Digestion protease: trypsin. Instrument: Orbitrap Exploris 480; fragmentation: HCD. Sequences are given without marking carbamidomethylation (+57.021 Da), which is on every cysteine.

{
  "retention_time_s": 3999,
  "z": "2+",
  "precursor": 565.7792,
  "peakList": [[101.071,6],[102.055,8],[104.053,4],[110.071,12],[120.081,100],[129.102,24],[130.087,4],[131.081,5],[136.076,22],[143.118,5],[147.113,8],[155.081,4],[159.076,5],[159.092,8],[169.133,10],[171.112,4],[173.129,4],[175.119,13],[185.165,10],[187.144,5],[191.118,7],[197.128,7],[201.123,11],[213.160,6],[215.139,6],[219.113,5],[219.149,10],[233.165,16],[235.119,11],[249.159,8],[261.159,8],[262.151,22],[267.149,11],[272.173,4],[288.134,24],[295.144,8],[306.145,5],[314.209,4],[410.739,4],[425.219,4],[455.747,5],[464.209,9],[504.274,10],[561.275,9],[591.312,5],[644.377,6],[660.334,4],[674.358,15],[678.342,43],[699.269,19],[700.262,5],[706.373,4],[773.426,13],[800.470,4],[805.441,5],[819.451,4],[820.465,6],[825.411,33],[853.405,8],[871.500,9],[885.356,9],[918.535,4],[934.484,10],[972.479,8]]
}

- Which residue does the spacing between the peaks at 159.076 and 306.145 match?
  Gap of 147.069 observed, consistent with residue mass 147.068 for phenylalanine (F).

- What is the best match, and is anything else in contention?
  GTFFLTSDSR, probability 99%

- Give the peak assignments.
  120.081 -> immonium F, 131.081 -> a2, 159.076 -> b2, 175.119 -> y1, 262.151 -> y2, 288.134 -> b3-18, 306.145 -> b3, 464.209 -> y4, 660.334 -> y6-18, 678.342 -> y6, 825.411 -> y7, 972.479 -> y8

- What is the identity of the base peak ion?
  The peak at m/z 120.081 belongs to immonium F, i.e. the immonium ion of phenylalanine.

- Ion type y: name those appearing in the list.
  y1, y2, y4, y6, y7 and y8.

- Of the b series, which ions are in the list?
  b2 and b3.